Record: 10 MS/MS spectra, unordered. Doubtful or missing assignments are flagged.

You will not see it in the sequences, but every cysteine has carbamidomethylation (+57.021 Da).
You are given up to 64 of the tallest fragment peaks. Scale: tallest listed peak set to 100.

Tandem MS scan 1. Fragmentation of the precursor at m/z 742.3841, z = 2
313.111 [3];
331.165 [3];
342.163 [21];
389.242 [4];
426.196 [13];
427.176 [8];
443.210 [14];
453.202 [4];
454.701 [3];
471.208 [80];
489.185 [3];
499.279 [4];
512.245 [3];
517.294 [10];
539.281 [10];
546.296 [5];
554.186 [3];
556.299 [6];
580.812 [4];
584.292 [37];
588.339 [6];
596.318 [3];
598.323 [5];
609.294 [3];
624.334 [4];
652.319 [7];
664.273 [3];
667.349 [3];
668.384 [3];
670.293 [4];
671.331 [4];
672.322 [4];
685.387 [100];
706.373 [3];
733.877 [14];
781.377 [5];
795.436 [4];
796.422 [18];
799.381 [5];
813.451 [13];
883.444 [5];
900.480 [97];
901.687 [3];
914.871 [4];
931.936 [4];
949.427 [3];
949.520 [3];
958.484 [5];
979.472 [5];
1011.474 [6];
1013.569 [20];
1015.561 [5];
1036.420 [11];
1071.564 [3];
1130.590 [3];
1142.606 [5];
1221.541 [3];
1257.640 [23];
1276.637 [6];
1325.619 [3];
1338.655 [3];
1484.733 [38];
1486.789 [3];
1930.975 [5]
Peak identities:
685.387,y6
900.480,y8
471.208,b4
584.292,b5
1257.640,y11
342.163,b3
1013.569,y9
796.422,y7-NH3
733.877,precursor-NH3++
813.451,y7
426.196,int PAQE
539.281,int PAQEL
517.294,y4
556.299,a5
588.339,y5
883.444,y8-NH3
781.377,b7-H2O
799.381,b7
1142.606,y10
671.331,b6
453.202,b4-H2O
389.242,y3
499.279,y4-H2O
795.436,y7-H2O
Proposed sequence: (+26.02)-SLDEISQPAQELK (high)

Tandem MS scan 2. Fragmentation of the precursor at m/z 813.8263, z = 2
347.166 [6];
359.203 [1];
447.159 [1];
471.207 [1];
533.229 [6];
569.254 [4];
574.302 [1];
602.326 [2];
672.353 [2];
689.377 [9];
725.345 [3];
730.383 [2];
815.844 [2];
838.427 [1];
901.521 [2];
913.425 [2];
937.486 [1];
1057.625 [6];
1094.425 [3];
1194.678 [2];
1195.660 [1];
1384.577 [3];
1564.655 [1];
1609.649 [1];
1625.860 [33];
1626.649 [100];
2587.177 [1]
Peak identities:
1626.649,precursor
533.229,y5
347.166,y3
1094.425,b11
Proposed sequence: GGEYGFGAAFDADGDR with a sodium ion in place of a proton (+21.982 Da) (unlocalised) (low)

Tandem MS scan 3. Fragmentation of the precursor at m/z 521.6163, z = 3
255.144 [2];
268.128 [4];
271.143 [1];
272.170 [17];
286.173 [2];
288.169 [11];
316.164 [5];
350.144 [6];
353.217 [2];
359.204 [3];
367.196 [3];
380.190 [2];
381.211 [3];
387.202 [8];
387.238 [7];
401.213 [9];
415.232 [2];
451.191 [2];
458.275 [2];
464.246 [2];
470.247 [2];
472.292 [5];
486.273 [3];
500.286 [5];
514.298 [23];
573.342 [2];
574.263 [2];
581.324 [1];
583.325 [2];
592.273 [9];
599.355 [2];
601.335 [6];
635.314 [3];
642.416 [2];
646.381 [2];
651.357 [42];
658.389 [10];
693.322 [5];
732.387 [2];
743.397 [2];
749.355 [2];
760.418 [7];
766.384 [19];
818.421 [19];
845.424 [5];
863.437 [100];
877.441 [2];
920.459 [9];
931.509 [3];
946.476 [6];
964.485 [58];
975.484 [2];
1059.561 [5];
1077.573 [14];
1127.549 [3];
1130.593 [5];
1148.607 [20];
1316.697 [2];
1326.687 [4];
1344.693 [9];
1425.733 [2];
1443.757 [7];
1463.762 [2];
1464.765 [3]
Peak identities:
863.437,y7
964.485,y8
651.357,y5
514.298,y4
1148.607,y10
766.384,y6
272.170,y2
1077.573,y9
288.169,a3
592.273,int PDHLE
401.213,y3
387.202,int FS(-18.01)VA
387.238,a4
946.476,y8-H2O
350.144,int PDH
1130.593,y10-H2O
845.424,y7-H2O
1059.561,y9-H2O
316.164,b3
486.273,b5
1464.765,y13 13C
1463.762,y13
380.190,int HLE
458.275,a5
353.217,int S(-18.01)VAI
599.355,b6
415.232,b4
732.387,y13++
749.355,y6-NH3
451.191,int TPDH
255.144,y2-NH3
1316.697,y12
Proposed sequence: VFS(-18.01)VAITPDHLEPR (high)

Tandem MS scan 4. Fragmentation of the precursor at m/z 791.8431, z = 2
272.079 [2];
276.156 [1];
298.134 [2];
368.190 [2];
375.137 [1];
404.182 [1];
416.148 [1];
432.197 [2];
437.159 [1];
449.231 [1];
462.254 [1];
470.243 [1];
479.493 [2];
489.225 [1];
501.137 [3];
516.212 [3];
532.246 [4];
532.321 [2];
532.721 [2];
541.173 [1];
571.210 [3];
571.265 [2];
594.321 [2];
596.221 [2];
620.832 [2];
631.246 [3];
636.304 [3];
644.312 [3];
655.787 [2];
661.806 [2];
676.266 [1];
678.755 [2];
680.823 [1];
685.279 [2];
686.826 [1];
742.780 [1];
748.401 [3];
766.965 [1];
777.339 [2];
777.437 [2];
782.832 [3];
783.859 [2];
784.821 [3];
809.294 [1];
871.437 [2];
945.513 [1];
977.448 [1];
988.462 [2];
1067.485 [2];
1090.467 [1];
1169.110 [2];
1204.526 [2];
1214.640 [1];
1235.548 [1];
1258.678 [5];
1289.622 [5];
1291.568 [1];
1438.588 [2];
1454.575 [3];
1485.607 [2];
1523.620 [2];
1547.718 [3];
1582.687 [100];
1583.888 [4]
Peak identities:
631.246,b5
516.212,b4
782.832,precursor-H2O++
571.265,y5
1067.485,y9
298.134,y2
1204.526,y10
1291.568,y11
Proposed sequence: YQSHDYAFSSVEK with a sodium ion in place of a proton (+21.982 Da) (unlocalised) (low)

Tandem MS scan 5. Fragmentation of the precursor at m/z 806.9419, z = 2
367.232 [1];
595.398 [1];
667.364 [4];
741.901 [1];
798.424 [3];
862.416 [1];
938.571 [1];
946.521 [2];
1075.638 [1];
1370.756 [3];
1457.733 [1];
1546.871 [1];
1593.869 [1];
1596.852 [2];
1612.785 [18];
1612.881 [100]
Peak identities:
1612.881,precursor
667.364,y5
798.424,precursor-NH3++
1370.756,y11
946.521,b8
741.901,y12-NH3++
Proposed sequence: LENLLLLDLQHNR with a sodium ion in place of a proton (+21.982 Da); the site is not settled (low)

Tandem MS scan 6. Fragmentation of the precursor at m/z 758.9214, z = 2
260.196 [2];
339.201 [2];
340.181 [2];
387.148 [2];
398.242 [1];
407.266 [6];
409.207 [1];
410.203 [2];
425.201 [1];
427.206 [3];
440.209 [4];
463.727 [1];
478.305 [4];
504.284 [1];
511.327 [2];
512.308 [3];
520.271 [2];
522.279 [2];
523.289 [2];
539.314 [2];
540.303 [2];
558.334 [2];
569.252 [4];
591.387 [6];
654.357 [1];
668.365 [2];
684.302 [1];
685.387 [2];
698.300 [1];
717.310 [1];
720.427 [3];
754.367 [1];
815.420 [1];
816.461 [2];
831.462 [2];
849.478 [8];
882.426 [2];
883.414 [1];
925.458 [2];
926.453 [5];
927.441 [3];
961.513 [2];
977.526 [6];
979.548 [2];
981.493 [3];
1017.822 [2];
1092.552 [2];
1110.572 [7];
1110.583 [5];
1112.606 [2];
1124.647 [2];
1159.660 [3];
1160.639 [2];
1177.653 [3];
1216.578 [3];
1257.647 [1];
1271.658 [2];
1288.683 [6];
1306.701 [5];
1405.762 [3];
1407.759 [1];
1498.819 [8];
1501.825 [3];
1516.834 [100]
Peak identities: none made
Proposed sequence: no reliable match

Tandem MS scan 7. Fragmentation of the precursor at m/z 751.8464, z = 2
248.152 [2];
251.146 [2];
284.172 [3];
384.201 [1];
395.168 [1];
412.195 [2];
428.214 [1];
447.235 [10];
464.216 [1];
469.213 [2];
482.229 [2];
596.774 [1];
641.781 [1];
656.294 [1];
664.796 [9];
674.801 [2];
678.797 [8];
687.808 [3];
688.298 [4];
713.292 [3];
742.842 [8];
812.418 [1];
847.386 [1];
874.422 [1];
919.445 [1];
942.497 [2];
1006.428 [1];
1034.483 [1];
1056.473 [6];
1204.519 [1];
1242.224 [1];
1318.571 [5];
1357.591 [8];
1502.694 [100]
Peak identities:
1502.694,precursor
447.235,y3
742.842,precursor-H2O++
678.797,b11++
1056.473,b9
1318.571,y10
713.292,y5
284.172,y2
482.229,b5-NH3
412.195,y6-H2O++
428.214,b4
919.445,b8
1204.519,y9
Proposed sequence: AINEAYKEDYHK with a sodium ion in place of a proton (+21.982 Da) (unlocalised) (high)

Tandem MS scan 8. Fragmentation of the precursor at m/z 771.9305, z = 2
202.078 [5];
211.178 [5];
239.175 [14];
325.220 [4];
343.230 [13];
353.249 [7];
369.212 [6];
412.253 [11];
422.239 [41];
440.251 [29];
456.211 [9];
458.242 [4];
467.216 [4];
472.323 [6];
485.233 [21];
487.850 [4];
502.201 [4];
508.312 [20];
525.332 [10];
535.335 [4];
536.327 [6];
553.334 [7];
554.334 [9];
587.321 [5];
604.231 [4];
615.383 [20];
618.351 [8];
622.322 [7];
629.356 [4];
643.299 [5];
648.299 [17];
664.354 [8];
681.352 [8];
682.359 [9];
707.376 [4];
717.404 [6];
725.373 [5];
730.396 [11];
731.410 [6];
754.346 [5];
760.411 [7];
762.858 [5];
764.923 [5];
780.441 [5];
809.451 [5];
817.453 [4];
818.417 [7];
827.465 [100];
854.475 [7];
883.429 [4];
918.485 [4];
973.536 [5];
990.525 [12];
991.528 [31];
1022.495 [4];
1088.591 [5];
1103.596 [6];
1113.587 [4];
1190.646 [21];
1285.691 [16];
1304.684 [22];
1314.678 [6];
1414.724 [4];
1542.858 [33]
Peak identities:
827.465,y8
422.239,b4-H2O
1542.858,precursor
440.251,b4
1304.684,y12
485.233,int PDGSK
1190.646,y11
615.383,y6
239.175,b2
343.230,y3
990.525,y9
730.396,y7
412.253,a4
553.334,b5
1103.596,y10
587.321,y11-NH3++
211.178,a2
809.451,y8-H2O
325.220,a3
Proposed sequence: (+26.02)-LVNSLYPDGSKPVK (high)

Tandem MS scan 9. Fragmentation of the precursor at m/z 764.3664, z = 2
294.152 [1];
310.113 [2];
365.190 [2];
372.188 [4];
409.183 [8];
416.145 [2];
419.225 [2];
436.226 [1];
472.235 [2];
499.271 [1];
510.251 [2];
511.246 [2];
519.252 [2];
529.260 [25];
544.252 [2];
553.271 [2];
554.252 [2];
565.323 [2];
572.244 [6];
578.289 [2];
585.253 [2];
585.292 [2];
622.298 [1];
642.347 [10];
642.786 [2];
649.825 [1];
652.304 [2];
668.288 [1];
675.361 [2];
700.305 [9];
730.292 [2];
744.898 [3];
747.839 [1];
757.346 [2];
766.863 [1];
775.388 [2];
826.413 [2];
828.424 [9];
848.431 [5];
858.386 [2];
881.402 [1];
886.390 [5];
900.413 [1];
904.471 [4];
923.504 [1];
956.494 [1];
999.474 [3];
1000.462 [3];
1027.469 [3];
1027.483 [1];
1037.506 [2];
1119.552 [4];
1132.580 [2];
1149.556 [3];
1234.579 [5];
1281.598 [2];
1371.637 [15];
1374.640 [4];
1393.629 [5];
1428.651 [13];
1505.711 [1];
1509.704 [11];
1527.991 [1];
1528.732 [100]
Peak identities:
529.260,y5
1371.637,y11
1428.651,y12
642.347,y6
700.305,b6
828.424,y7
409.183,b4
572.244,b5
1234.579,y10
886.390,b7
1119.552,y9
999.474,b8
472.235,y4
511.246,y5-H2O
310.113,int GHD
858.386,a7
544.252,a5
585.292,b10++
956.494,y8
294.152,b3
Proposed sequence: VGHDYQWIGLN(-17.03)DK (moderate)

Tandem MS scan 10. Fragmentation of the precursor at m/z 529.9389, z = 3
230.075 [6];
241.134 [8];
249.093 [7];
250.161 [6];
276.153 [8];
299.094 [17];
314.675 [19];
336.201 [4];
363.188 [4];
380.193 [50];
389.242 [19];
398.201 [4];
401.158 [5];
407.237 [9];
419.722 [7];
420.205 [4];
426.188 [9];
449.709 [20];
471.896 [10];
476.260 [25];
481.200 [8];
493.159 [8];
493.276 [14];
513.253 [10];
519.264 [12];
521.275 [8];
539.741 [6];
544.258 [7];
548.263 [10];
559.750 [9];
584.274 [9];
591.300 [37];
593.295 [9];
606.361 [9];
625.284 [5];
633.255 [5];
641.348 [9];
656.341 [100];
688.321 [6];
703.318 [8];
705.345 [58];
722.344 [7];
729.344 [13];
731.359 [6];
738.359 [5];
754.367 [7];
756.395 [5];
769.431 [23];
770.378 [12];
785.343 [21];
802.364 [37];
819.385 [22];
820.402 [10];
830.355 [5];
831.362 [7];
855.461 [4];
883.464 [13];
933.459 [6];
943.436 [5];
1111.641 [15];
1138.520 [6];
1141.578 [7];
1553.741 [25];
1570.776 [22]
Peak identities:
656.341,b5
705.345,y6
380.193,b3
591.300,y5
802.364,y7-NH3
769.431,b6
819.385,y7
389.242,y3
493.276,b4
729.344,y12-NH3++
883.464,b7
548.263,y9++
276.153,y2
688.321,y6-NH3
Proposed sequence: LEHLYLNNN(+0.98)SIEK (high)

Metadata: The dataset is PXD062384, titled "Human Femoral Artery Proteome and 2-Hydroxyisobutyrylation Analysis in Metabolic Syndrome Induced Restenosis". Species: Homo sapiens. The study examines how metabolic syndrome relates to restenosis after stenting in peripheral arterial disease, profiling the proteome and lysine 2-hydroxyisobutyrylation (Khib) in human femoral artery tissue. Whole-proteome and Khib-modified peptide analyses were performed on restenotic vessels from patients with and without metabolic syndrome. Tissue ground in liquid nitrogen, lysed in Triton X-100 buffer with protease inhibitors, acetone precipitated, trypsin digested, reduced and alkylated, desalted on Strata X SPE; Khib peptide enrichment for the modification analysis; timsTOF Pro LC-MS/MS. Digestion: trypsin. The instrument used was timsTOF Pro. These are deconvoluted peaks, so an ion of higher charge, the precursor included, can appear at its 1+ m/z.